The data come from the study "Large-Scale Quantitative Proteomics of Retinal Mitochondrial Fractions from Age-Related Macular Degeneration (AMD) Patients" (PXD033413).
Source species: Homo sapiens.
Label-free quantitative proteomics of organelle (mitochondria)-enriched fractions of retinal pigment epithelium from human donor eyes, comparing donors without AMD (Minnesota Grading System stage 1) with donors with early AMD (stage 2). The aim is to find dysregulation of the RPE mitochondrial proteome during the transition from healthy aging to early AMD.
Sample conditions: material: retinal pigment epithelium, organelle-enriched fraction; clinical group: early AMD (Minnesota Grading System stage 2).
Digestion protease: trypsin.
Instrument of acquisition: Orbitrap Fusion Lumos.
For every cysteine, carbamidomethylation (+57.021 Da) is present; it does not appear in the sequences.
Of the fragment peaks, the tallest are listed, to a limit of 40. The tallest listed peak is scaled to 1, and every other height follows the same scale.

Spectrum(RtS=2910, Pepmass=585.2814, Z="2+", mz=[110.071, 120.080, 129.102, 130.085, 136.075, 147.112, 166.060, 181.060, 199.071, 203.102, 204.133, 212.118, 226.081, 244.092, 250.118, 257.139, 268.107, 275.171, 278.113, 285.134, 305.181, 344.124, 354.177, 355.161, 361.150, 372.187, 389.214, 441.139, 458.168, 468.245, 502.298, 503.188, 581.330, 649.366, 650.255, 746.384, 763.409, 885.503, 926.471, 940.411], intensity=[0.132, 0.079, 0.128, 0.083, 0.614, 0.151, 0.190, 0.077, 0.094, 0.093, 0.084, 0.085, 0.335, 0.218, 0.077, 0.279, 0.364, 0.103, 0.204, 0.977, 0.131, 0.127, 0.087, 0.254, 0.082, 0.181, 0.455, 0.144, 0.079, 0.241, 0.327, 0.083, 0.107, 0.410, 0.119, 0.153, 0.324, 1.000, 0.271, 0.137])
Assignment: ENYNFLNQK - 0.99
Monoisotopic mass: 1168.5513 Da | Precursor mass error: -2.6 ppm | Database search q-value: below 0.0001 | Protein match: Regulator of G-protein signaling 9 (RGS9, O75916) | Residues: 142-150 | Protein's organism: Homo sapiens | Observed mass: 1168.548 Da | Stretches of unproven order: E1-N2
What each peak is: F immonium 120.080 | y1-H2O 129.102 | y1-NH3 130.085 | Y immonium 136.075 | y1 147.112 | b2-H2O 226.081 | b2 244.092 | internal-NY-CO 250.118 | y2 275.171 | internal-NY 278.113 | y3-NH3 372.187 | y3 389.214 | y4 502.298 | b4-H2O 503.188 | y5 649.366 | b5-H2O 650.255 | y6-NH3 746.384 | y6 763.409 | y7 926.471